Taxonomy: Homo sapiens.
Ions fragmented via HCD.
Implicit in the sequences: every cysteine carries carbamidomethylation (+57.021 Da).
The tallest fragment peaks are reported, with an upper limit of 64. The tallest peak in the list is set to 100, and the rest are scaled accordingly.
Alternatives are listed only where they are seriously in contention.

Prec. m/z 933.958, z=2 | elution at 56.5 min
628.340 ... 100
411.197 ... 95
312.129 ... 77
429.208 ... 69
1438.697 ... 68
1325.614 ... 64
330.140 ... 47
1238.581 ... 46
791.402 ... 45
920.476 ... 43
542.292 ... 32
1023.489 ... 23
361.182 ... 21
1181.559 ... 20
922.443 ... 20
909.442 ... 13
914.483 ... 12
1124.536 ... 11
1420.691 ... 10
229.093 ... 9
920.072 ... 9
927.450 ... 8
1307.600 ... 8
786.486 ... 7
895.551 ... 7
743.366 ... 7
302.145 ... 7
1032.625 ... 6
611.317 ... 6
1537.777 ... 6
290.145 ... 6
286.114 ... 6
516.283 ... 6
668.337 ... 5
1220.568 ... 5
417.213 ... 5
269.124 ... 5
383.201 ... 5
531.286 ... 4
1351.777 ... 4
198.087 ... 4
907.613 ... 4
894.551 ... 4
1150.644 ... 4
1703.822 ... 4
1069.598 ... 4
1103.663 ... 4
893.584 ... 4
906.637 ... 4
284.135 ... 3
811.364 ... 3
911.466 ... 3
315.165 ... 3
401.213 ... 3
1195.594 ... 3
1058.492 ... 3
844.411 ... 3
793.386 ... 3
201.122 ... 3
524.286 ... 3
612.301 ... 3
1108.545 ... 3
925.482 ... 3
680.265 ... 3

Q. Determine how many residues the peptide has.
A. Number of residues: 18.

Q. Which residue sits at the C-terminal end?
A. R, that is, arginine.

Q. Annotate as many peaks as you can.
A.
| m/z | ion |
|---|---|
| 201.122 | TV internal |
| 229.093 | b2 |
| 290.145 | y2 |
| 302.145 | a3 |
| 312.129 | b3-H2O |
| 315.165 | NTV internal |
| 330.140 | b3 |
| 361.182 | y3 |
| 401.213 | a4 |
| 411.197 | b4-H2O |
| 429.208 | b4 |
| 524.286 | b5-H2O |
| 531.286 | y5 |
| 542.292 | b5 |
| 611.317 | b6-H2O |
| 612.301 | b6-NH3 |
| 628.340 | y6 |
| 668.337 | b7-H2O |
| 743.366 | b8 |
| 791.402 | y7 |
| 844.411 | b9 |
| 922.443 | y8 |
| 927.450 | b10-H2O |
| 1023.489 | y9 |
| 1058.492 | b11-H2O |
| 1124.536 | y10 |
| 1181.559 | y11 |
| 1220.568 | y12-H2O |
| 1238.581 | y12 |
| 1307.600 | y13-H2O |
| 1325.614 | y13 |
| 1420.691 | y14-H2O |
| 1438.697 | y14 |
| 1537.777 | y15 |

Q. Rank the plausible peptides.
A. [+43.0058]-ANTVLSGGTTMYPGIADR - 99%

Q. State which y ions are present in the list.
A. y2, y3, y5, y6, y7, y8, y9, y10, y11, y12, y13, y14 and y15.

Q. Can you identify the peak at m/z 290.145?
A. m/z 290.145: y2, the last 2 residues (DR), charge 1+.

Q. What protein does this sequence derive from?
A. Actin, cytoplasmic 2 (ACTG1, P63261), residues 295 to 312 (not unique: other genes encoding it, 1).